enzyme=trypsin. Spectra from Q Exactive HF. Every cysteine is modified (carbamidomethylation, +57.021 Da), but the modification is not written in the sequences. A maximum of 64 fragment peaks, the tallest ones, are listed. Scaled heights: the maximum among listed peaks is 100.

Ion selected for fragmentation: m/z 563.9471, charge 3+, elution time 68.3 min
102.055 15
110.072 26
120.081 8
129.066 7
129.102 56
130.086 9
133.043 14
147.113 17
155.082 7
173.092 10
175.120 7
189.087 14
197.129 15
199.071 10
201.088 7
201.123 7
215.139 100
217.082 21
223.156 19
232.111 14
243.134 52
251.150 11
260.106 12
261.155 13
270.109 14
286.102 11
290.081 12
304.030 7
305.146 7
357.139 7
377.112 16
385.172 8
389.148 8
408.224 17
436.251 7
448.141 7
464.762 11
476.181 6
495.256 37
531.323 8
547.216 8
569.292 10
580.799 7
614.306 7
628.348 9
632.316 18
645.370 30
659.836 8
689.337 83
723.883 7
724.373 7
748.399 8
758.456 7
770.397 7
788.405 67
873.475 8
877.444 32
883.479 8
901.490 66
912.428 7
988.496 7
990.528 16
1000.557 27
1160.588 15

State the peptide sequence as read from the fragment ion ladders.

At charge 3+, a precursor m/z of 563.9471 gives a neutral mass of 1688.819 Da.

y ladder (C-terminus first), start = water + proton (19.018):
y1 147.113: +128.095 = K
y(n) 261.155: +114.042 = a gap consistent with N, or G + G
y(n) 408.224: +147.069 = F
y(n) 495.256: +87.032 = S
y(n) 632.316: +137.060 = H
y(n) 689.337: +57.021 = G
y(n) 788.405: +99.068 = V
y(n) 901.490: +113.085 = L/I
y(n) 1000.557: +99.067 = V
y(n) 1160.588: +160.031 = C(+57.02)
Gap between the last y ion and the whole peptide (MH+): 529.24 = an open gap

Together the steps give [529.24 Da]CVLVGHSF[114.042 Da]K, with each open stretch written as its mass. L = Leu or Ile.

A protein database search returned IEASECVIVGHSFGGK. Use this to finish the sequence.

IEASE accounts for the 529.24 gap (calc. 529.238).
GG accounts for the 114.042 gap (calc. 114.043).
Calculated mass 1688.819 Da; observed 1688.819 Da.

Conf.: 99%
Identified fragments: y1 = 147.113, y3 = 261.155, y4 = 408.224, y5 = 495.256, y6 = 632.316, y7 = 689.337, y8 = 788.405, y9 = 901.490, y10 = 1000.557, y11 = 1160.588, y11^2 = 580.799, b2 = 243.134, y1-H2O = 129.102, y1-NH3 = 130.086, y6-H2O = 614.306, y8-H2O = 770.397, y9-H2O = 883.479, a2 = 215.139, EA-CO internal = 173.092, SE-CO internal = 189.087, SE-H2O internal = 199.071, EA internal = 201.088, SE internal = 217.082, CV-CO internal = 232.111, CV internal = 260.106, EC internal = 290.081, SEC internal = 377.112, ECV internal = 389.148, SECV internal = 476.181, imm(E) = 102.055, imm(H) = 110.072, imm(F) = 120.081, imm(C(cam)) = 133.043